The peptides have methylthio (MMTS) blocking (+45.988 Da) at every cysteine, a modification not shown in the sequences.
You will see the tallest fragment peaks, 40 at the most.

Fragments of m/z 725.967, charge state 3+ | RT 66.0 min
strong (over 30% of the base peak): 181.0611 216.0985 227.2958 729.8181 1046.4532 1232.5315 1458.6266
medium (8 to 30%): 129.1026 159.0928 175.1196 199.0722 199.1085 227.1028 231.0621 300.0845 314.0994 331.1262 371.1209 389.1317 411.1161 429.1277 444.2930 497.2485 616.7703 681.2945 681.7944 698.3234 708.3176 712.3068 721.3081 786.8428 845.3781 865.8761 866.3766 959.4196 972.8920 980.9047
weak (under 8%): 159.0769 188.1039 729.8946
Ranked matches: {"SQDDSANPEWSNHCDAVVR": "almost certain"}
Modified residues: only the fixed ones
Molecular formula: C87H130N28O34S2
Intensity explained: 78%
Bonds covered: 13 of 18
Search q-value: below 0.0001
Observed mass: 2174.879 Da
Order not fixed by the main ion series: S1-Q2, S5-A6, C14-D15, A16-V18
Peak assignments: 159.0769 internal SA, 159.0928 W immonium, 175.1196 y1+, 188.1039 a2+, 199.0722 b2-NH3+, 199.1085 internal PE-CO, 216.0985 b2+, 227.1028 internal PE, 231.0621 internal DD, 314.0994 b3-NH3+, 331.1262 b3+, 389.1317 internal DDSA, 429.1277 b4-NH3+, 444.2930 y4+, 616.7703 y10++, 681.2945 y11++, 681.7944 y11++ isotope, 708.3176 y6+, 721.3081 y12-NH3++, 729.8181 y12++, 786.8428 y13++, 845.3781 y7+, 865.8761 y15++, 866.3766 y15++ isotope, 959.4196 y8+, 980.9047 y17++, 1046.4532 y9+, 1232.5315 y10+, 1458.6266 y12+

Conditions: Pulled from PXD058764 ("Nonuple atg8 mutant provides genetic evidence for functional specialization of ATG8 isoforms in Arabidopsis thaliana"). Species: Arabidopsis thaliana. Sample details: strain: Col-0; material: seedlings, 7-day-old; extract: streptavidin pull-down of biotinylated proteins, on-bead trypsin digest. The proteins underwent trypsin digestion. Fragment spectra were generated by HCD and measured on Orbitrap Exploris 480.